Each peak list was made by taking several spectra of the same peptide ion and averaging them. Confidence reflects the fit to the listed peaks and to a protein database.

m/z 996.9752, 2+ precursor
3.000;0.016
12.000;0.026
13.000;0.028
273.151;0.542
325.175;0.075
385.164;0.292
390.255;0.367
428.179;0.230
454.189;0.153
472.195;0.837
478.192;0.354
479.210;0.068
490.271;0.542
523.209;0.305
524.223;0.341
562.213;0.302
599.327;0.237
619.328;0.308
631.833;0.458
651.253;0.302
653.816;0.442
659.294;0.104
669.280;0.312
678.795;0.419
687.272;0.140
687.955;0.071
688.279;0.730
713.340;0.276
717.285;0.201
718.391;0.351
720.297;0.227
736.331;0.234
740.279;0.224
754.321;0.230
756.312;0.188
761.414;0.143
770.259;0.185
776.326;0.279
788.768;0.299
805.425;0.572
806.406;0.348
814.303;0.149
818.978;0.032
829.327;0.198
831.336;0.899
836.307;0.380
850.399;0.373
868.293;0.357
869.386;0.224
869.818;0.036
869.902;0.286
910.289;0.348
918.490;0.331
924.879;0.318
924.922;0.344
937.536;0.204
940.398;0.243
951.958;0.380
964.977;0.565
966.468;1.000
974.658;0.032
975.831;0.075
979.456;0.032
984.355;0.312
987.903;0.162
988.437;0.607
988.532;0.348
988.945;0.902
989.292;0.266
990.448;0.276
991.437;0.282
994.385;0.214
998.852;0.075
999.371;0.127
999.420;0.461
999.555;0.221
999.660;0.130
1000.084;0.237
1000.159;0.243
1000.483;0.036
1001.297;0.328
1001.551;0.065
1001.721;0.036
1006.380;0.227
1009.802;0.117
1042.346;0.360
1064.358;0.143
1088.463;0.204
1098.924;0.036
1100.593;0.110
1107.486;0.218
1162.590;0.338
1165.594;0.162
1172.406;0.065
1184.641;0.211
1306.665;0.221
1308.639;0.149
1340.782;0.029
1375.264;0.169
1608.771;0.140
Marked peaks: y4 at 490.27 | y5 at 619.33 | y6 at 718.39 | y7 at 805.43 | y8 at 918.49 | y10 at 1162.59 | y12 at 1306.67 | y12^2 at 653.82 | y15 at 1608.77 | y16^2 at 869.39 | b4 at 385.16 | b5 at 472.20 | b7 at 687.27 | b9 at 831.34 | b5-H2O at 454.19 | b7-H2O at 669.28 | b8-H2O at 756.31 | b9-NH3 at 814.30 | a7 at 659.29 | precursor-NH3^2 at 988.44 | y16^2 isotope at 869.90 | precursor-NH3^2 isotope at 988.95
Suggested sequence: GPTESSQSGPM(ox)LSVETIEK [0.99]
Monoisotopic mass: 1991.9358 Da
Intensity explained: 31%
Bonds covered: 10 of 18

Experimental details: The specimen is from Zea mays. The peptide ions were fragmented by CID.